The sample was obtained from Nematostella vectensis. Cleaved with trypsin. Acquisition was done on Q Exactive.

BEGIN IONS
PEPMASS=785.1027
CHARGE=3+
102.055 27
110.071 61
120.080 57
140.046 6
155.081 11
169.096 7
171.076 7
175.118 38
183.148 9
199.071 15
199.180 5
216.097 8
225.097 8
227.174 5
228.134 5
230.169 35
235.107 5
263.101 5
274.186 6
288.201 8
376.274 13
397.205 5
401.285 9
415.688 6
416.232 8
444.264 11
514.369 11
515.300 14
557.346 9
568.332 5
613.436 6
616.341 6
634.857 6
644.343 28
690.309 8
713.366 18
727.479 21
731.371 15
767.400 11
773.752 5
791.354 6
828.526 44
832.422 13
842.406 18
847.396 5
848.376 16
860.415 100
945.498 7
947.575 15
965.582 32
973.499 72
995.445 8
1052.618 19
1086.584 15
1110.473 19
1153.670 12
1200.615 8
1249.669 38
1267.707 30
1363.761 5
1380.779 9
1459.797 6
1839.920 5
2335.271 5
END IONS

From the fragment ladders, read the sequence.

Neutral precursor mass: 2352.286 Da, from m/z 785.1027 at charge 3+.

Stepping through the y ions from the C-terminus, beginning from water plus a proton (19.018):
y1 175.118: +156.100 = R
y2 288.201: +113.083 = L/I
y3 401.285: +113.084 = L/I
y4 514.369: +113.084 = L/I
y5 613.436: +99.067 = V
y6 727.479: +114.043 = N
y7 828.526: +101.047 = T
y8 965.582: +137.056 = H
y9 1052.618: +87.036 = S
y10 1153.670: +101.052 = T
y11 1267.707: +114.037 = N
y12 1380.779: +113.072 = L/I
From the end of the y ladder to the whole peptide (MH+): 972.51 = a stretch that the mass alone does not identify

b ladder (N-terminus first), start = proton (1.007):
b(n) 416.232: +415.225 = perhaps W, or A + D, or E + G, after taking off the terminal +229.16 (order unknown)
b(n) 515.300: +99.068 = V
b(n) 644.343: +129.043 = E
b(n) 731.371: +87.028 = S
b(n) 860.415: +129.044 = E
b(n) 973.499: +113.084 = L/I
b(n) 1086.584: +113.085 = L/I
b(n) 1200.615: +114.031 = N
b(n) 1839.920: +639.305 = a stretch that the mass alone does not identify

Partial sequence: [gap 415.225]VESELLNTSHTNVLLLR. Mass does not tell L from I, so L stands for either.

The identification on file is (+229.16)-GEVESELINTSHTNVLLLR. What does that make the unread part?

Gap 415.225 -> (+229.16)-GE (415.227)
Total: 2352.285 Da calculated, 2352.286 Da from the precursor.

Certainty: 99%
Labelled peaks: {"immonium E": 102.06, "immonium H": 110.07, "y1": 175.12, "int. LI-CO": 199.18, "int. NT": 216.10, "int. SH": 225.10, "int. LI": 227.17, "int. IN": 228.13, "whole tag": 230.17, "y2": 288.20, "y3": 401.29, "b2": 416.23, "y4": 514.37, "b3": 515.30, "y10-H2O++": 568.33, "y5": 613.44, "b4": 644.34, "b5-H2O": 713.37, "y6": 727.48, "b5": 731.37, "y7": 828.53, "a6": 832.42, "b6-H2O": 842.41, "b6": 860.42, "y8-H2O": 947.58, "y8": 965.58, "b7": 973.50, "y9": 1052.62, "b8": 1086.58, "y10": 1153.67, "b9": 1200.62, "y11": 1267.71, "y12-NH3": 1363.76, "y12": 1380.78, "b15": 1839.92}